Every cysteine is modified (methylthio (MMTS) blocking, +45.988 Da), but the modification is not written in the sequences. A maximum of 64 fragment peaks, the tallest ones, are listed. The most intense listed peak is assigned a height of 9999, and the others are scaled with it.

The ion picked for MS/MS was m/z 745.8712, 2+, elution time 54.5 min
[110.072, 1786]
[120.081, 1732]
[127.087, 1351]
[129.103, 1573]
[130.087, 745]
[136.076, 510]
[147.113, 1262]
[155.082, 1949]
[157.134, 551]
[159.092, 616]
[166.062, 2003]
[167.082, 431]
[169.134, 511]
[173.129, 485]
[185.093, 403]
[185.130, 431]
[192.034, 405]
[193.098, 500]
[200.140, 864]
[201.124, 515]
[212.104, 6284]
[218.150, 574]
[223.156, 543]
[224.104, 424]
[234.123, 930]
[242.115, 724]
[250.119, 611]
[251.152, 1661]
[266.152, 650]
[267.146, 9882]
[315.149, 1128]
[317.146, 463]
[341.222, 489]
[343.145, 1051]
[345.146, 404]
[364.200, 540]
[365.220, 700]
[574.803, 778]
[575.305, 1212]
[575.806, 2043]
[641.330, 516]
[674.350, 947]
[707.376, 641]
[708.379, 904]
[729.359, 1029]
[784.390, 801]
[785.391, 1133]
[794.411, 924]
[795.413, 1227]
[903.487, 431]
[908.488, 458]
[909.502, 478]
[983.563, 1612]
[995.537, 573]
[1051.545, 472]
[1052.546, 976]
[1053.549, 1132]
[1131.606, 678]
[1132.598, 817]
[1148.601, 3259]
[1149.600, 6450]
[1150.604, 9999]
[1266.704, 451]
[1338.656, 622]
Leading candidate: GPGMPGSLSGGLDFAK (confidence 99%)
Mods: none
Elemental formula: C65H103N17O21S
Calculated monoisotopic mass: 1489.7235 Da
Precursor mass error: +2.9 ppm
Intensity explained: 31%
Protein: tRNA N6-adenosine threonylcarbamoyltransferase, mitochondrial (QRI7, P43122)
Residues: 115-130
Protein's organism: Saccharomyces cerevisiae
Neutral mass: 1489.728 Da
Order not shown by the fragments: G1-P2, G6-L8, G10-D13
Interpreted peaks: Imm-F at 120.081 | a_2 at 127.087 | y_1-18 at 129.103 | y_1-17 at 130.087 | y_1 at 147.113 | b_2 at 155.082 | y_2-18 at 200.140 | y_2-17 at 201.124 | b_3 at 212.104 | y_2 at 218.150 | int(PGS-18) at 224.104 | int(PGS) at 242.115 | a_4 at 315.149 | b_4 at 343.145 | y_3 at 365.220 | y_12^2 at 574.803 | y_7 at 707.376 | y_8 at 794.411 | y_11 at 1051.545 | y_12 at 1148.601

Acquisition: Origin (species): Saccharomyces cerevisiae. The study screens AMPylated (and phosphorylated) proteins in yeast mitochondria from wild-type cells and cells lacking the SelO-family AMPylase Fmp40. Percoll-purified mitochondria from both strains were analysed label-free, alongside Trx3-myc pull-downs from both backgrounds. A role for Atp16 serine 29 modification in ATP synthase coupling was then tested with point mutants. Conditions of this sample: material: mitochondria; method: Orbitrap Exploris 480, DDA positive mode. Digestion was done with trypsin.